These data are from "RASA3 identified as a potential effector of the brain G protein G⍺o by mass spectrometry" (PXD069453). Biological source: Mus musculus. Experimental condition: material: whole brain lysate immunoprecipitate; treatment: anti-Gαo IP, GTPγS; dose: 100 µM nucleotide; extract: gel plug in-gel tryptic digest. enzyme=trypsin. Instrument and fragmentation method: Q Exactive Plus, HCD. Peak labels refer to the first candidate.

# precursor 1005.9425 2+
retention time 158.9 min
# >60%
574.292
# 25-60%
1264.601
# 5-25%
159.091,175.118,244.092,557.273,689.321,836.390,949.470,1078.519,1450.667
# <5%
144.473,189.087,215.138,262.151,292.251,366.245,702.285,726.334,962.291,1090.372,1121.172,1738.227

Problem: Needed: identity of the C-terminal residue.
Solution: Arginine, symbol R.

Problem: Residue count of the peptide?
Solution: Number of residues: 16.

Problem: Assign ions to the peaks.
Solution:
175.118: y_1
262.151: y_2
574.292: y_5
689.321: y_6
836.390: y_7
949.470: y_8
1078.519: y_9
1264.601: y_10
1450.667: y_11
189.087: b_2
557.273: y_5-17
244.092: DQ internal
159.091: imm. W

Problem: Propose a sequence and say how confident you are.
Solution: TSEDQWWELFDPNTSR (99%)

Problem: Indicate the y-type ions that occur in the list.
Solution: y1, y2, y5, y6, y7, y8, y9, y10 and y11.